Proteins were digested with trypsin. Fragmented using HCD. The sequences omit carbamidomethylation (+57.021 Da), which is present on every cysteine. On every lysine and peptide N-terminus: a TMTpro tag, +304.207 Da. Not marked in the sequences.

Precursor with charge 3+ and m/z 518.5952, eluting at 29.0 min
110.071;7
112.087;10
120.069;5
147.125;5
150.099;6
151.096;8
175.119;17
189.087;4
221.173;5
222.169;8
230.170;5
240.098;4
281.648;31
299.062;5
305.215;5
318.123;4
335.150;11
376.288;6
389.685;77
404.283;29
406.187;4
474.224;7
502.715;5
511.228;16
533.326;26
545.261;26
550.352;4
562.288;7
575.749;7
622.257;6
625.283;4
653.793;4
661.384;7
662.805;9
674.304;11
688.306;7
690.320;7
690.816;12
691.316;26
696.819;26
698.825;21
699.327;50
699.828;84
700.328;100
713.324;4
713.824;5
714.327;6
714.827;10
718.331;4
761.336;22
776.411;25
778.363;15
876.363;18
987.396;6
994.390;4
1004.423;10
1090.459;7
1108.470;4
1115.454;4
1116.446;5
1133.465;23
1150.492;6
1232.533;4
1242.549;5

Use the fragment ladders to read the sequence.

The neutral mass is 1552.764 Da for the 3+ precursor at m/z 518.5952.

The y ions, taken from the C-terminus, build up from water plus a proton (19.018):
y1 175.119: +156.101 = R
y2 335.150: +160.031 = C(+57.02)
y4 562.288: +227.138 = tentatively A + R, or L/I + N, or Q + V, order unknown
y6 778.363: +216.075 = tentatively D + T, or E + S, order unknown
y 1150.492: +372.129 = a gap (residues unknown)
Last y -> MH+ (whole peptide): 403.28 = V with the terminal +304.21

b-ion series, N-terminus onward, starting at 1.007 (a proton):
b1 404.283: +403.276 = V with the terminal +304.21
b2 533.326: +129.043 = E
b3 661.384: +128.058 = Q
b4 776.411: +115.027 = D

So far the sequence reads VEQD<216.075><227.138>CR, with masses in place of the unread parts.

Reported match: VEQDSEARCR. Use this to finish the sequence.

SE weighs 216.075, for the gap of 216.075.
AR weighs 227.138, for the gap of 227.138.
The whole peptide comes to 1552.759 Da, against 1552.764 measured.

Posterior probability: 99%
Peaks accounted for: 112.087: R-NH3 immonium | 175.119: y1 | 281.648: y4 2+ | 305.215: cleaved tag | 318.123: y2-NH3 | 335.150: y2 | 376.288: a1 | 389.685: y6 2+ | 404.283: b1 | 474.224: y3-NH3 | 502.715: y8-NH3 2+ | 511.228: y8 2+ | 533.326: b2 | 545.261: y4-NH3 | 562.288: y4 | 575.749: y9 2+ | 661.384: b3 | 674.304: y5-NH3 | 761.336: y6-NH3 | 776.411: b4 | 778.363: y6 | 876.363: y7-NH3 | 1004.423: y8-NH3 | 1133.465: y9-NH3 | 1150.492: y9